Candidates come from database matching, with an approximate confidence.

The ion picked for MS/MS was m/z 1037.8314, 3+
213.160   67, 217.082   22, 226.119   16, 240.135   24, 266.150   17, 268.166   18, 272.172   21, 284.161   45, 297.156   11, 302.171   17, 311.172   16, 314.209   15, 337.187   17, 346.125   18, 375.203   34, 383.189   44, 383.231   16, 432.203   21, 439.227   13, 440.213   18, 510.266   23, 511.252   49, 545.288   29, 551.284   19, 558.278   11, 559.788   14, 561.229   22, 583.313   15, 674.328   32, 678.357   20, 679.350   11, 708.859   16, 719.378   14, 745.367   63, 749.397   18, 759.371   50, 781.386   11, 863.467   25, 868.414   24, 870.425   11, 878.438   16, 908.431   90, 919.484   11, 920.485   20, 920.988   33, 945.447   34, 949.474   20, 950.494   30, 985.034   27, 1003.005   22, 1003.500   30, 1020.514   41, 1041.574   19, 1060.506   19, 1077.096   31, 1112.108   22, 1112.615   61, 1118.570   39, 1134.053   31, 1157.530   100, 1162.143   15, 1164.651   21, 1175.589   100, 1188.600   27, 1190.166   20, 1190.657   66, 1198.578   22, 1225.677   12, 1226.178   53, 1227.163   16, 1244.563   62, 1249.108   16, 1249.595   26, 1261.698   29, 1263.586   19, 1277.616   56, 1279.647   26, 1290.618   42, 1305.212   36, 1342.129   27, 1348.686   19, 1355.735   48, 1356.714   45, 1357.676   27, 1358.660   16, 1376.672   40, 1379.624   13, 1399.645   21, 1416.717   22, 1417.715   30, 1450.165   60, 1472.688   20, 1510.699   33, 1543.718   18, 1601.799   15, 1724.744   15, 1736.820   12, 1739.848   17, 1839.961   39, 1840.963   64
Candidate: LVTDEGTEFDRLPQGYDGPIYAEIC[Carbamidomethyl]PR
Chance of being right: 99%
Modified residues: carbamidomethylation on C25
Elemental formula: C137H207N35O46S
Monoisotopic mass: 3110.4655 Da
Cleavages seen: 20 of 26
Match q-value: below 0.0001
Protein's organism: Paracoccus denitrificans
Order taken from the database: L1-V2, F9-D10, P13-Q14, G15-Y16, P19-I20, P26-R27
Peaks accounted for: 213.160 b2 | 268.166 int GPI | 272.172 y2 | 314.209 b3 | 346.125 int TDE | 432.203 y3 | 545.288 y4 | 558.278 b5 | 559.788 y9^2 | 561.229 int PQGYD | 674.328 y5 | 745.367 y6 | 868.414 y15^2 | 908.431 y7 | 1003.005 y17^2 | 1003.500 y8-H2O | 1118.570 y9 | 1134.053 y19^2 | 1175.589 y10 | 1198.578 y20^2 | 1249.108 y21^2 | 1263.586 b11 | 1277.616 y22^2 | 1290.618 y11 | 1342.129 y23^2 | 1348.686 a12 | 1358.660 b12-H2O | 1376.672 b12 | 1399.645 y24^2 | 1450.165 y25^2 | 1510.699 y13
Probably mixed in: LSTVTSAAGVAALKPAAAIHDTLSPVYETVR, 3+, precursor 1037.24. Ions: 302.171 b3 | 863.467 y7 | 950.494 y8 | 1279.647 y11 | 1416.717 y12 | 1839.961 y17

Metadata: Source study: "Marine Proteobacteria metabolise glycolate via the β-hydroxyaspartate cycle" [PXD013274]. Organism of origin: Paracoccus denitrificans PD1222. The sample was digested using trypsin. The experiment used Q Exactive as its mass spectrometer.